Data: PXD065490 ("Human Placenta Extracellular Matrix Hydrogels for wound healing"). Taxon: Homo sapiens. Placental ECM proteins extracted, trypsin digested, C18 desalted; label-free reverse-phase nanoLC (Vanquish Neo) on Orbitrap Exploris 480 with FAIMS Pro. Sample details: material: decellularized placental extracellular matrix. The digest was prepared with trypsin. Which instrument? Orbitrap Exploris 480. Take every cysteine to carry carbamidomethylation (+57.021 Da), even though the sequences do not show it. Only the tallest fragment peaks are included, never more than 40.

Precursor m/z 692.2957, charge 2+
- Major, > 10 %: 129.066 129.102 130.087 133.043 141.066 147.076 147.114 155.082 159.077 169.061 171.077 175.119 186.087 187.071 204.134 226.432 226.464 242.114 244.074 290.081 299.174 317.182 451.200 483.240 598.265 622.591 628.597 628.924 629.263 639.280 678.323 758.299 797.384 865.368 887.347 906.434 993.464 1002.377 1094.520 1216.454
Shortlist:
#1 ECTSDINLCGSK [0.90]
Chemical formula: C53H90N16O23S2 | Theoretical neutral mass: 1382.5806 Da | Explained intensity: 18% | Backbone bonds with an ion: 6 of 11 | Protein: Fibrillin-1 (FBN1, P35555) | Location: 2527-2538 | Organism: Homo sapiens | Observed mass: 1382.577 Da | Peptide ends: one end was not made by the enzyme | Residues whose order the peaks leave open: E1-C2, D5-I6, N7-L8, C9-S11
Ion assignments: 147.114 is y(1) +K; 451.200 is y(4) +CGS; 678.323 is y(6) +NL; 906.434 is y(8) +DI; 993.464 is y(9) +S; 1094.520 is y(10) +T; 290.081 is b(2) +EC; 129.102 is y(1)-H2O; 130.087 is y(1)-NH3; 133.043 is Imm-C(cam)